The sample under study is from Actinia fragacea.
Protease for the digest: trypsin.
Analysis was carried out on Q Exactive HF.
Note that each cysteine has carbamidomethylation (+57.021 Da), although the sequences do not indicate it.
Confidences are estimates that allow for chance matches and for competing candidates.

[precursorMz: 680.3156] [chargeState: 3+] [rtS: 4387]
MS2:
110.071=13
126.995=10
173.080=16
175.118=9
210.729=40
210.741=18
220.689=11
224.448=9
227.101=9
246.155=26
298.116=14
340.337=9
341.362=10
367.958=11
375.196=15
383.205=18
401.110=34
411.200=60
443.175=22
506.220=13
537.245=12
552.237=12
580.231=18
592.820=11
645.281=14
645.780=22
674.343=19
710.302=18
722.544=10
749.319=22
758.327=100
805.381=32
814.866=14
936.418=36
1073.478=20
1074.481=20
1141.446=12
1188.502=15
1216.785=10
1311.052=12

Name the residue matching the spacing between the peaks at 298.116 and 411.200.
Difference 113.084, in line with leucine or isoleucine (L/I) (residue mass 113.084).

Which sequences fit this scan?
(pyro)-QWILPETDHMMAVEEAR
How sure: very high

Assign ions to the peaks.
110.071: immonium H | 175.118: y1 | 227.101: int(PE) | 246.155: y2 | 298.116: b2 | 375.196: y3 | 383.205: a3 | 411.200: b3 | 443.175: int(PETD) | 537.245: y9^2+ | 580.231: int(PETDH) | 645.281: y11^2+ | 645.780: y11^2+ isotope | 674.343: y6 | 710.302: b12-NH3^2+ | 749.319: y13-H2O^2+ | 758.327: y13^2+ | 805.381: y7 | 814.866: y14^2+ | 936.418: y8 | 1073.478: y9 | 1074.481: y9 isotope | 1188.502: y10

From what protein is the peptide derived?
Reticulocalbin-3 (LOC116294961, A0A6P8HQ76, Actinia tenebrosa), residues 251 to 267.

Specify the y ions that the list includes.
y1, y2, y3, y6, y7, y8, y9, y10, y11, y13 and y14.